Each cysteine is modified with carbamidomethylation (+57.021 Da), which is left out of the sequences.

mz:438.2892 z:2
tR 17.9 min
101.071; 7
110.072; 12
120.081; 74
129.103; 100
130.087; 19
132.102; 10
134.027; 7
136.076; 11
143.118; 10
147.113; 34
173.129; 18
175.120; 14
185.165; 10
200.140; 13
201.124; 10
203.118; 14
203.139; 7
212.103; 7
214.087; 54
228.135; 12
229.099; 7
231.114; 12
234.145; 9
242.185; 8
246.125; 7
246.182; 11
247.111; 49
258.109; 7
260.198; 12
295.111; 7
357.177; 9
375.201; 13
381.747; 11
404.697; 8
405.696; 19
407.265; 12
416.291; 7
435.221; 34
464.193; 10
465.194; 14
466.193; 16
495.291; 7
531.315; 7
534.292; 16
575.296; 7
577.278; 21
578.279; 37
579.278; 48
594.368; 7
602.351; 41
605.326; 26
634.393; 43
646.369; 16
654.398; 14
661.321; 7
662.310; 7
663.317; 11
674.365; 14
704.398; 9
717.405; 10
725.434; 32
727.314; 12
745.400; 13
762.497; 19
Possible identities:
- LKNIFLK, probable, 90%
Formula: C43H74N10O9 | Protein's organism: Homo sapiens | Precursor neutral mass: 874.564 Da | Order not fixed by the main ion series: N3-I4
Labelled peaks:
m/z 147.11: y1 +K
m/z 260.20: y2 +L
m/z 407.27: y3 +F
m/z 634.39: y5 +NI
m/z 762.50: y6 +K
m/z 381.75: y6^2
m/z 242.19: b2 +LK
m/z 129.10: y1-H2O
m/z 130.09: y1-NH3
m/z 375.20: NIF internal
m/z 120.08: imm. F
Probably co-isolated: VLQATVVAVGSGSK, charge 3, m/z 439.26; its peaks: y2 234.15, y5 435.22, y6 534.29, y7 605.33, y8 704.40

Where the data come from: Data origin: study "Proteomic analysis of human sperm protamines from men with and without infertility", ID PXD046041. Sample source (organism): Homo sapiens. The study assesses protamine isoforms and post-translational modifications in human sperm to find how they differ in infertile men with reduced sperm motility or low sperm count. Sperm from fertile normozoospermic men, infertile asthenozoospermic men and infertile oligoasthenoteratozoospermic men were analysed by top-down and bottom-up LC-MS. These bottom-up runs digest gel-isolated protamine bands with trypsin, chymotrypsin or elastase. Sample details: material: sperm; extract: acid-extracted protamines, gel bands of protamine 1 and 2. Proteins were digested with trypsin. Data acquired on Orbitrap Fusion Lumos.